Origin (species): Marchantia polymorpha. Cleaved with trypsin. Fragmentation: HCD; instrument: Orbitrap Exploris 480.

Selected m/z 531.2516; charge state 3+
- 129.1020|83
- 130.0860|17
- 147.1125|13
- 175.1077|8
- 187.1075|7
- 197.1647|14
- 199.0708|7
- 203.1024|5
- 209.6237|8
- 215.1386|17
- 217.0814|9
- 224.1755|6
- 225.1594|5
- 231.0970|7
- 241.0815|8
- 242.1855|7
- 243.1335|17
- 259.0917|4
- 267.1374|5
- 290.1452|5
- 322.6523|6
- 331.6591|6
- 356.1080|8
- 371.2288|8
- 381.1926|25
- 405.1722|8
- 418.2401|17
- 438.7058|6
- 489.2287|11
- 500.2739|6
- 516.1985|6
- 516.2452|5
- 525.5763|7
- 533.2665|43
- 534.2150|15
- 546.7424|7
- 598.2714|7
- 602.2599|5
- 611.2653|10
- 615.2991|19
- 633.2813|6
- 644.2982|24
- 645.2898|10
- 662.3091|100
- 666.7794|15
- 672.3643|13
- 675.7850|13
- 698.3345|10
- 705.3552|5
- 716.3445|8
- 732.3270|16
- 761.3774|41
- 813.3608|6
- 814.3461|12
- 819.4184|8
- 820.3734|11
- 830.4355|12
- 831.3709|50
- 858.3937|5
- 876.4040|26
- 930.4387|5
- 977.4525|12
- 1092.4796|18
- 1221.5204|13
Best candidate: KLEEDTDVEDRDK (very strong, 99%)
Calculated monoisotopic mass: 1590.7373 Da; Error: -2.7 ppm; Explained intensity: 85%; Backbone bonds with an ion: 11 of 12; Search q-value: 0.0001; Species: Marchantia polymorpha; Observed mass: 1590.733 Da; Order taken from the database: R11-D12
Fragment matches: {"662.3091": "y5", "129.1020": "y1-18", "831.3709": "b7", "533.2665": "y4", "761.3774": "y6", "876.4040": "y7", "381.1926": "y6^2", "644.2982": "y5-18", "615.2991": "b5", "1092.4796": "y9", "130.0860": "y1-17", "418.2401": "y3", "215.1386": "internal LE-28", "243.1335": "internal LE", "732.3270": "y12^2", "666.7794": "y11-18^2", "147.1125": "y1", "675.7850": "y11^2", "1221.5204": "y10", "814.3461": "b7-17", "977.4525": "y8", "489.2287": "y8^2", "698.3345": "b6-18", "611.2653": "y10^2", "217.0814": "internal DT", "241.0815": "internal EE-18", "371.2288": "b3", "209.6237": "y3^2", "716.3445": "b6", "231.0970": "internal EE-28", "546.7424": "y9^2", "525.5763": "parent-17^3", "242.1855": "b2", "199.0708": "internal DT-18", "598.2714": "b5-17", "322.6523": "y5-18^2", "813.3608": "b7-18", "500.2739": "b4", "331.6591": "y5^2", "224.1755": "b2-18", "438.7058": "y7^2", "930.4387": "b8", "267.1374": "y4^2", "225.1594": "b2-17", "516.2452": "y4-17", "602.2599": "y10-18^2", "858.3937": "y7-18", "259.0917": "internal EE"}